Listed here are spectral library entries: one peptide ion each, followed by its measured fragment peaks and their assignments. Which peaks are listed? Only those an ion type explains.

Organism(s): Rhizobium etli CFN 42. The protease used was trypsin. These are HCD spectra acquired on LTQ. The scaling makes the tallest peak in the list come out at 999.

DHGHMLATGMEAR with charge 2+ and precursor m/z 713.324
110.07	81	imm H
158.09	14	y1-NH3
167.09	45	int HG-CO
175.12	97	y1
195.09	194	int HG
225.10	103	a2
229.13	19	y2-NH3
235.08	33	b2-H2O
241.11	13	int HM-CO
246.16	305	y2
253.09	637	b2
269.11	47	int HM
292.11	73	b3-H2O
310.12	324	b3
326.13	111	int GHM
332.15	36	int HGH
375.20	29	y3
382.19	12	int HML
419.18	192	a4
429.17	50	b4-H2O
439.22	32	int GHML
447.18	289	b4
463.19	32	int HGHM
506.24	23	y4
550.22	83	a5
558.77	214	y10++
560.21	40	b5-H2O
563.26	146	y5
578.22	249	b5
578.27	18	y11-H2O++
587.28	208	y11++
646.81	95	y12-H2O++
655.81	585	y12++
663.31	37	a6
664.31	299	y6
673.29	28	b6-H2O
691.30	165	b6
704.32	314	parent-H2O++
717.34	17	y7-H2O
718.32	13	y7-NH3
734.34	14	a7
735.35	611	y7
744.33	15	b7-H2O
762.34	85	b7
830.42	15	y8-H2O
845.38	28	b8-H2O
848.43	883	y8
863.39	24	b8
902.40	13	b9-H2O
920.41	16	b9
961.46	20	y9-H2O
962.45	15	y9-NH3
979.48	999	y9
1051.45	24	b10
1099.52	14	y10-NH3
1116.54	492	y10
1155.54	14	y11-H2O
1156.53	29	y11-NH3
1162.48	19	b11-H2O
1173.56	784	y11
1180.49	82	b11
1251.53	26	b12
How sure: almost certain

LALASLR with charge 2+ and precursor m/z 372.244
112.09	21	imm R-NH3
141.07	17	int AS-H2O
157.11	19	y1-H2O
157.13	698	a2
158.09	108	y1-NH3
159.08	101	int AS
173.13	41	int SL-CO
175.12	444	y1
185.13	447	b2
201.12	38	int SL
254.15	56	int LAS-H2O
271.18	100	y2-NH3
272.16	39	int LAS
288.20	87	y2
298.21	22	b3
358.21	61	y3-NH3
375.24	288	y3
428.26	36	y4-H2O
429.25	40	y4-NH3
446.27	667	y4
541.35	18	y5-H2O
542.33	19	y5-NH3
559.36	999	y5
630.40	654	y6
How sure: almost certain

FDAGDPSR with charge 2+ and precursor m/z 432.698
120.08	826	imm F
158.09	33	y1-NH3
159.08	30	int DA-CO
175.12	274	y1
187.07	34	int DA
235.11	305	a2
244.09	29	int DAG
262.15	19	y2
263.10	333	b2
270.11	15	int GDP
334.14	22	b3
341.19	36	y3-H2O
342.18	75	y3-NH3
359.12	17	int DAGD
359.21	999	y3
474.23	31	y4
531.25	163	y5
585.27	19	y6-NH3
602.29	529	y6
699.31	29	y7-H2O
717.32	352	y7
How sure: almost certain

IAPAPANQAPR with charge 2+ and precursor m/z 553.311
141.10	216	int AP-CO
157.13	97	a2
169.10	312	int AP
175.12	35	y1
185.13	85	b2
240.14	35	int APA
272.17	37	y2
282.18	58	b3
283.14	13	int PAN
325.22	22	a4
343.21	33	y3
353.22	24	b4
354.18	10	int APAN
368.69	34	y7-NH3++
377.21	999	y7++
412.72	105	y8++
461.25	405	y9++
471.27	24	y4
482.24	16	int PANQA
496.77	77	y10++
585.31	89	y5
656.35	79	y6
736.37	15	y7-NH3
753.40	949	y7
824.44	128	y8
921.49	347	y9
992.53	16	y10
How sure: almost certain

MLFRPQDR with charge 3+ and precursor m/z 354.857
112.09	109	imm R-NH3
120.08	416	imm F
157.11	45	y1-H2O
158.09	113	y1-NH3
175.12	943	y1
217.14	572	a2
226.12	62	int PQ
233.17	185	int LF-CO
245.13	41	b2
254.16	22	int RP
258.13	140	y4++
261.16	39	int LF
273.12	40	y2-NH3
290.15	61	y2
304.18	143	int FR
327.67	58	y5-NH3++
336.18	69	y5++
341.15	79	int PQD
401.21	21	y6-NH3++
409.72	999	y6++
417.26	129	int LFR
418.21	46	y3
457.75	41	y7-NH3++
466.26	941	y7++
497.25	53	y4-H2O
498.23	94	y4-NH3
515.26	936	y4
654.33	132	y5-NH3
801.41	149	y6-NH3
How sure: almost certain